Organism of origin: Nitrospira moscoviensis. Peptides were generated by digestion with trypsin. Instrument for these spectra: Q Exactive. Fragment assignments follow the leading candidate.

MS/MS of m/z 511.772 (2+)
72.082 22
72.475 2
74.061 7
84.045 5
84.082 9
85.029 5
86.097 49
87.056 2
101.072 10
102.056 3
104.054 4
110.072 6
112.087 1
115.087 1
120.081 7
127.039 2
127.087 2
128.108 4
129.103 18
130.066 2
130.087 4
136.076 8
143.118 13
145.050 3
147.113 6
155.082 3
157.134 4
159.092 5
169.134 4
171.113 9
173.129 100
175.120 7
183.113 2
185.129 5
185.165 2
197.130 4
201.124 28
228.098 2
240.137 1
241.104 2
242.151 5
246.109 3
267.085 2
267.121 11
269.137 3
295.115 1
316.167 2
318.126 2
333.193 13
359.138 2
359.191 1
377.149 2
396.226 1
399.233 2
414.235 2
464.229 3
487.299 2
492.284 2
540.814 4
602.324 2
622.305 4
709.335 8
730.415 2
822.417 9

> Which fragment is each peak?
147.113 (y1) | 333.193 (y2) | 464.229 (y3) | 622.305 (y5) | 709.335 (y6) | 822.417 (y7) | 201.124 (b2) | 129.103 (y1-H2O) | 130.087 (y1-NH3) | 316.167 (y2-NH3) | 183.113 (b2-H2O) | 74.061 (a1) | 173.129 (a2) | 228.098 (int(SGT-H2O)) | 246.109 (int(SGT)) | 318.126 (int(MW)) | 359.191 (int(LSGT)) | 377.149 (int(SGTM)) | 72.082 (Imm-V) | 84.082 (Imm-K-NH3) | 86.097 (Imm-L/I) | 104.054 (Imm-M) | 159.092 (Imm-W)

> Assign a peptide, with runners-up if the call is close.
TVLSGTMWK (prob. 99%)

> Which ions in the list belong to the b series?
b2.

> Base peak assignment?
m/z 173.129, ion a2, the first 2 residues (TV), charge 1+, minus CO.

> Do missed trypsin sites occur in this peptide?
No.